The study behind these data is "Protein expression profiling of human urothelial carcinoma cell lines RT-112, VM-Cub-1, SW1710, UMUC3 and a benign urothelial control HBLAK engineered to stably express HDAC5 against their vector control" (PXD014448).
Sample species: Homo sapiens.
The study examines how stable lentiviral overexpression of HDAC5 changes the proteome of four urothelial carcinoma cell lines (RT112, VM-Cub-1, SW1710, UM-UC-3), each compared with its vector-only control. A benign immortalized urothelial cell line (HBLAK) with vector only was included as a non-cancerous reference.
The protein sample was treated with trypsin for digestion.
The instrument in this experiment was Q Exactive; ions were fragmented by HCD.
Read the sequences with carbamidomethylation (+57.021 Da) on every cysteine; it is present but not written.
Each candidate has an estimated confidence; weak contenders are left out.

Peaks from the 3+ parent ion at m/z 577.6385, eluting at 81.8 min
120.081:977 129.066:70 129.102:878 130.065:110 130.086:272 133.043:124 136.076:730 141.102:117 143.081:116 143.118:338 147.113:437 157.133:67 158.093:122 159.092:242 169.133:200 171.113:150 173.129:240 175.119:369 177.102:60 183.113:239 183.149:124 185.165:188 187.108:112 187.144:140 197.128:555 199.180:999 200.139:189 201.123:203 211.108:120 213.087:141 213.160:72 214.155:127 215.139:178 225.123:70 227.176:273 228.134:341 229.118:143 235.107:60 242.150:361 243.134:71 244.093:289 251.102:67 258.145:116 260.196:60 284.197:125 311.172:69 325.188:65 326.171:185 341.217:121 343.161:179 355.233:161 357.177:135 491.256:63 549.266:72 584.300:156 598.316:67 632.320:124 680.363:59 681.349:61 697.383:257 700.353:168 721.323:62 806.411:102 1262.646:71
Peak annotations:
147.113  y1 +K
549.266  y4 +CLE
806.411  y6 +EK
1262.646  y10
681.349  y11++ +V
143.081  b2 +AA
242.150  b3 +V
697.383  b7
129.102  y1-H2O
130.086  y1-NH3
258.145  y2-H2O
680.363  b7-NH3
214.155  a3
133.043  imm(C(cam))
First choice: AAVQVLDDIEKCLEK (0.99)
Modified residues: only the fixed ones; Theoretical neutral mass: 1729.8920 Da; Precursor error: +0.9 ppm; Observed mass: 1729.894 Da; Residues whose order the peaks leave open: L6-D7, D8-I9, E10-K11, C12-E14